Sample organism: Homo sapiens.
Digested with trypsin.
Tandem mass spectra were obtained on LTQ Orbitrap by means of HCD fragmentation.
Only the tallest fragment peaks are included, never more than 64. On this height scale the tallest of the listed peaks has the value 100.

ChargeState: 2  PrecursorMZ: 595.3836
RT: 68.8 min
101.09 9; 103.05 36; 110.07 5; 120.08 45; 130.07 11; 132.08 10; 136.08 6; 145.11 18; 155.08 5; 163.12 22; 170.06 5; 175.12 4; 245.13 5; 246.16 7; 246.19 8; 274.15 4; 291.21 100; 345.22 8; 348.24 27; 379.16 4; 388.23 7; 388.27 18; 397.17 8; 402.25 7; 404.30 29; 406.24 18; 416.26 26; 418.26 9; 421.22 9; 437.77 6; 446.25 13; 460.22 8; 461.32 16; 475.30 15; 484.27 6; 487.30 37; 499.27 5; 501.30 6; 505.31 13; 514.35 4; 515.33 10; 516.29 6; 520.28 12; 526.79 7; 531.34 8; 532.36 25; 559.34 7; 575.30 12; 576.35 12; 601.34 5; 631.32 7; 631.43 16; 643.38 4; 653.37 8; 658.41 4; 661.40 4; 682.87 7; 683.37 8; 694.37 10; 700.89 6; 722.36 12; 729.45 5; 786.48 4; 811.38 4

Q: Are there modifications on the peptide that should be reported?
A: Yes - an iTRAQ 4-plex tag on the N-terminus and an iTRAQ 4-plex tag on K9.

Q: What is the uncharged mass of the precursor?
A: Multiplying (m/z − 1.00728) by 2 gives a neutral mass of 1188.753 Da.

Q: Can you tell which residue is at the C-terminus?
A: Lysine (K).

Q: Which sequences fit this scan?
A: (itraq4)-GPFLVALGK(itraq4) (high, 99%)

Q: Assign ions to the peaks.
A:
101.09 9 unknown; 103.05 36 unknown; 110.07 5 unknown; 120.08 45 immonium F; 130.07 11 unknown; 132.08 10 unknown; 136.08 6 unknown; 145.11 18 intact tag; 155.08 5 unknown; 163.12 22 unknown; 170.06 5 unknown; 175.12 4 unknown; 245.13 5 unknown; 246.16 7 unknown; 246.19 8 unknown; 274.15 4 unknown; 291.21 100 y1; 345.22 8 unknown; 348.24 27 y2; 379.16 4 unknown; 388.23 7 unknown; 388.27 18 unknown; 397.17 8 unknown; 402.25 7 unknown; 404.30 29 unknown; 406.24 18 unknown; 416.26 26 unknown; 418.26 9 a3; 421.22 9 unknown; 437.77 6 unknown; 446.25 13 b3; 460.22 8 unknown; 461.32 16 y3; 475.30 15 unknown; 484.27 6 unknown; 487.30 37 unknown; 499.27 5 unknown; 501.30 6 unknown; 505.31 13 unknown; 514.35 4 y4-H2O; 515.33 10 y4-NH3; 516.29 6 unknown; 520.28 12 unknown; 526.79 7 unknown; 531.34 8 a4; 532.36 25 y4; 559.34 7 b4; 575.30 12 unknown; 576.35 12 unknown; 601.34 5 unknown; 631.32 7 unknown; 631.43 16 y5; 643.38 4 unknown; 653.37 8 unknown; 658.41 4 b5; 661.40 4 unknown; 682.87 7 unknown; 683.37 8 unknown; 694.37 10 unknown; 700.89 6 unknown; 722.36 12 unknown; 729.45 5 b6; 786.48 4 unknown; 811.38 4 unknown

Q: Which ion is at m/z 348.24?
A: m/z 348.24 = y2; the last 2 residues (GK), charge 1+.

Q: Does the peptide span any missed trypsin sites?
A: Zero.

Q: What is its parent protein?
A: PDZ and LIM domain protein 5 (PDLIM5, Q96HC4), residues 429 to 437.